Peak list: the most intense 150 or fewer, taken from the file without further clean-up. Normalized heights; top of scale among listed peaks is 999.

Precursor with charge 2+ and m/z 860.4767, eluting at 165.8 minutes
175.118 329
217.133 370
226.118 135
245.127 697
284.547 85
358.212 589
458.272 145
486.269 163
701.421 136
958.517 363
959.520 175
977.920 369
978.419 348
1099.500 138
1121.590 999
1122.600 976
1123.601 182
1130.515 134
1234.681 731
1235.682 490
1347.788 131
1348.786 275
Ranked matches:
1. GAPFLIYQESNVIIR | 99%
Molecular formula: C80H126N20O22
Monoisotopic mass: 1718.9356 Da
Precursor mass error: +1.9 ppm
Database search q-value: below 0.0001
Protein's organism: Pseudomonas aeruginosa
Precursor neutral mass: 1718.939 Da
Ion assignments: 1121.590 [y9] | 1122.600 [y9 isotope] | 1234.681 [y10] | 245.127 [int. PF] | 358.212 [int. PFL] | 1235.682 [y10 isotope] | 217.133 [int. PF-CO] | 958.517 [y8] | 175.118 [y1] | 1123.601 [y9 2nd isotope] | 959.520 [y8 isotope] | 486.269 [b5] | 458.272 [a5] | 701.421 [y6] | 226.118 [b3] | 1347.788 [y11]

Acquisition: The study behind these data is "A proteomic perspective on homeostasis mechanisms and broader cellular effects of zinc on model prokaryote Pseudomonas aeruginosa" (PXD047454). Species: Pseudomonas aeruginosa PAO1. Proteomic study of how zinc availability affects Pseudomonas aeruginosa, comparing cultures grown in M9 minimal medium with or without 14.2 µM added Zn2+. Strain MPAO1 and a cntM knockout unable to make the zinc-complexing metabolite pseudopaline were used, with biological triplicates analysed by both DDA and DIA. The sample: material: cells; medium: M9 minimal medium; time: 16 h (mid-log phase). Digest: trypsin. The instrument in this experiment was Q Exactive.